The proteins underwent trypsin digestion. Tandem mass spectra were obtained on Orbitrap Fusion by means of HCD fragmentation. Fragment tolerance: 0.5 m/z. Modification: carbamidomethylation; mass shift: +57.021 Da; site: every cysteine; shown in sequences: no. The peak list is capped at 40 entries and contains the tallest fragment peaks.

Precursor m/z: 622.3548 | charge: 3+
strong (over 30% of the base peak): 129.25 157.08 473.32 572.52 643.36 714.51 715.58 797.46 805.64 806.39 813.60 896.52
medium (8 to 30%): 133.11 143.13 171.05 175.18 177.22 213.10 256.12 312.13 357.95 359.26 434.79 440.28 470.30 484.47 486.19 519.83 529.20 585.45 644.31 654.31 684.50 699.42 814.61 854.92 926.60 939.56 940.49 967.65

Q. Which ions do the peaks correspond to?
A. {"175.18": "y1 +R", "359.26": "y3 +AL", "473.32": "y4 +N", "572.52": "y5 +V", "643.36": "y6 +A", "714.51": "y7 +A", "357.95": "y7(2+)", "813.60": "y8 +V", "926.60": "y9 +I", "699.42": "y13(2+)", "805.64": "y15(2+) +PD", "854.92": "y16(2+) +V", "157.08": "b1 +[+43.0058]-I", "256.12": "b2 +V", "939.56": "b8", "470.30": "b8(2+)", "129.25": "a1", "440.28": "a4", "644.31": "y6 13C", "715.58": "y7 13C", "814.61": "y8 13C", "940.49": "b8 13C"}

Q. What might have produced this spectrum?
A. [+43.0058]-IVPDVKDEIVAAVNALR
Certainty: fairly confident, 85%
Next best: none close

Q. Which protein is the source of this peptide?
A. Competence/damage-inducible protein A (KEC54_01780, A0AAX3WIQ2), residues 47 to 63 (not unique: other genes encoding it, 1).